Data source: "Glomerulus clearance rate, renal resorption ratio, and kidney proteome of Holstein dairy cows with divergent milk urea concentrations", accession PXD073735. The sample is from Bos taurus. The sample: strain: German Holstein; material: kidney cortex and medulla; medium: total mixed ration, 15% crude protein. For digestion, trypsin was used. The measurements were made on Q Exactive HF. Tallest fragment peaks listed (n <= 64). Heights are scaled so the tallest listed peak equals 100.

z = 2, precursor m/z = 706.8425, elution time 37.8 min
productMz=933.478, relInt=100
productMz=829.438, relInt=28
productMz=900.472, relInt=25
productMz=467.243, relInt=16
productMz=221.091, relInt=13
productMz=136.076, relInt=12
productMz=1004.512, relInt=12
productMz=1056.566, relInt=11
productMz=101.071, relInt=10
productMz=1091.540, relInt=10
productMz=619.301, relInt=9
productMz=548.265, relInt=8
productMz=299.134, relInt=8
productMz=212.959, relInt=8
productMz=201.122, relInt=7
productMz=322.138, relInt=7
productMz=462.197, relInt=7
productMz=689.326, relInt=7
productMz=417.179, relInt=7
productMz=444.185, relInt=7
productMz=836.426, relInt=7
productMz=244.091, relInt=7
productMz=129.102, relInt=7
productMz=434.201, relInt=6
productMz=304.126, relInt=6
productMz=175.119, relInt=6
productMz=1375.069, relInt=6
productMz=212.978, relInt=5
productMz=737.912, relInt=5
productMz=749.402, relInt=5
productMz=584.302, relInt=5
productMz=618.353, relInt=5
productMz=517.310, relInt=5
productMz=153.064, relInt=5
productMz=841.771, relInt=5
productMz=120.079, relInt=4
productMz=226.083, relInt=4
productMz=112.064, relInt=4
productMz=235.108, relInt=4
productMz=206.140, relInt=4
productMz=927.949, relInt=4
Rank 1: YGTSAPSMTSAALR (99%)
Modified residues: none | Elemental formula: C59H97N17O21S | Calculated monoisotopic mass: 1411.6766 Da | Matched intensity: 52% | Bond coverage: 9 of 13 | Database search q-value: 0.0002 | Source protein: Aldo-keto reductase family 7 member A2 (AKR7A2, A0AAA9S338) | Location: 403-416 | Precursor neutral mass: 1411.670 Da | Cleavage: one end was not made by the enzyme | Order taken from the database: Y1-G2, S10-L13
Peak annotations:
productMz=933.478, relInt=100, assignment=y9+
productMz=829.438, relInt=28, assignment=?
productMz=900.472, relInt=25, assignment=?
productMz=467.243, relInt=16, assignment=y9++
productMz=221.091, relInt=13, assignment=b2+
productMz=136.076, relInt=12, assignment=imm. Y
productMz=1004.512, relInt=12, assignment=y10+
productMz=1056.566, relInt=11, assignment=?
productMz=101.071, relInt=10, assignment=?
productMz=1091.540, relInt=10, assignment=y11+
productMz=619.301, relInt=9, assignment=?
productMz=548.265, relInt=8, assignment=?
productMz=299.134, relInt=8, assignment=?
productMz=212.959, relInt=8, assignment=?
productMz=201.122, relInt=7, assignment=?
productMz=322.138, relInt=7, assignment=b3+
productMz=462.197, relInt=7, assignment=b5-H2O+
productMz=689.326, relInt=7, assignment=?
productMz=417.179, relInt=7, assignment=int(PSMT)
productMz=444.185, relInt=7, assignment=?
productMz=836.426, relInt=7, assignment=y8+
productMz=244.091, relInt=7, assignment=?
productMz=129.102, relInt=7, assignment=?
productMz=434.201, relInt=6, assignment=?
productMz=304.126, relInt=6, assignment=b3-H2O+
productMz=175.119, relInt=6, assignment=y1+
productMz=1375.069, relInt=6, assignment=?
productMz=212.978, relInt=5, assignment=?
productMz=737.912, relInt=5, assignment=?
productMz=749.402, relInt=5, assignment=y7+
productMz=584.302, relInt=5, assignment=?
productMz=618.353, relInt=5, assignment=y6+
productMz=517.310, relInt=5, assignment=y5+
productMz=153.064, relInt=5, assignment=?
productMz=841.771, relInt=5, assignment=?
productMz=120.079, relInt=4, assignment=?
productMz=226.083, relInt=4, assignment=?
productMz=112.064, relInt=4, assignment=?
productMz=235.108, relInt=4, assignment=?
productMz=206.140, relInt=4, assignment=?
productMz=927.949, relInt=4, assignment=?